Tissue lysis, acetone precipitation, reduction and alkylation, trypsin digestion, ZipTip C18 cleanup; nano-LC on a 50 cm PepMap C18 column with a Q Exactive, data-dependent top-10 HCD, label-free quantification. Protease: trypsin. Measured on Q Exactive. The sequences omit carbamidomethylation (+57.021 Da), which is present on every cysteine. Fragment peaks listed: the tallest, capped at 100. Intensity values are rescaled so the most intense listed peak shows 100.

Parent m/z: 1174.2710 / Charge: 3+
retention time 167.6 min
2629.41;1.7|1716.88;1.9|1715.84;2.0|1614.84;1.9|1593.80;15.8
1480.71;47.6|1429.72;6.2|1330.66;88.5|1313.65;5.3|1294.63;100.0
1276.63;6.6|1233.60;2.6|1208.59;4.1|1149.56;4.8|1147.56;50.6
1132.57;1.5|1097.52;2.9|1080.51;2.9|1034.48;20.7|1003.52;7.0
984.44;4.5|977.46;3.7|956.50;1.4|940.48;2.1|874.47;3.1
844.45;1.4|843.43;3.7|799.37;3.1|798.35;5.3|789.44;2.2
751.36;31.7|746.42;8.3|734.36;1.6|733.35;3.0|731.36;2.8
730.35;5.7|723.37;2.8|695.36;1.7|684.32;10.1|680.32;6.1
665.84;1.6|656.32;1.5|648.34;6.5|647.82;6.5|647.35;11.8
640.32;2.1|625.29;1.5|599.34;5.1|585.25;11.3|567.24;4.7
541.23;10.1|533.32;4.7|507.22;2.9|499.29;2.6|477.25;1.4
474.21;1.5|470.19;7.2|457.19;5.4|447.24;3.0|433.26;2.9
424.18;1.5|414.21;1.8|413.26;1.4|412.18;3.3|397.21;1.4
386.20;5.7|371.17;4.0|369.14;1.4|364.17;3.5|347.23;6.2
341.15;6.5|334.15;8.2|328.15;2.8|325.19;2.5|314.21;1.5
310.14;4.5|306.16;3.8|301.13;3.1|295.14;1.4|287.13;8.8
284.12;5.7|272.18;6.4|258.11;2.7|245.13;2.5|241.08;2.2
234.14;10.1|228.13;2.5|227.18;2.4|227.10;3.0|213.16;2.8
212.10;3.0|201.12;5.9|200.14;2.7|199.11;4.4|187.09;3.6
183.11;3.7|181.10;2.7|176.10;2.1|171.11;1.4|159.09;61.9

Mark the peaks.
b13 1294.63 | y11 1330.66 | Imm-W 159.09 | b12 1147.56 | b14 1480.71 | b8 751.36 | b11 1034.48 | b15 1593.80 | y5 647.35 | PTEEQ internal 585.25 | y2 234.14 | b6 541.23 | PTEEQV internal 684.32 | TGQ internal 287.13 | y6 746.42 | FW internal 334.15 | PGGEE internal 470.19 | y8 1003.52 | b13-H2O 1276.63 | PGGE internal 341.15 | y3 347.23 | y12 1429.72 | VT internal 201.12 | PEG internal 284.12 | VTGQ internal 386.20 | PTEE internal 457.19 | y11-NH3 1313.65 | PGGEEP internal 567.24 | PTE-H2O internal 310.14 | PT internal 199.11 | FW-CO internal 306.16 | VT-H2O internal 183.11 | b10 977.46 | b5 412.18 | y7 874.47 | NW internal 301.13 | EP internal 227.10 | LFW internal 447.24 | b8-H2O 733.35 | PGG internal 212.10 | LV internal 213.16 | a8 723.37 | PTE internal 328.15 | PT-H2O internal 181.10 | EQ internal 258.11 | QV-CO internal 200.14 | y10 1233.60 | QVP internal 325.19 | QV internal 228.13 | LL internal 227.18 | y31-NH3^2 1716.88 | NWL internal 414.21 | y11^2 665.84 | LVT internal 314.21 | y9 1132.57 | GL internal 171.11 | LPEG internal 397.21 | WLL internal 413.26

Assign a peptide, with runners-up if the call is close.
APGGEEPLPEGLFWLLVTGQVPTEEQVNWLSK (prob. 0.98)

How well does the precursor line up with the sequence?
With a calculated m/z of 1174.2715, the error comes to -0.4 ppm.

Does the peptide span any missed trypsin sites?
There are none.

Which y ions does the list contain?
y2, y3, y5, y6, y7, y8, y9, y10, y11 and y12.

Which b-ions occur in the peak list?
b5, b6, b8, b10, b11, b12, b13, b14 and b15.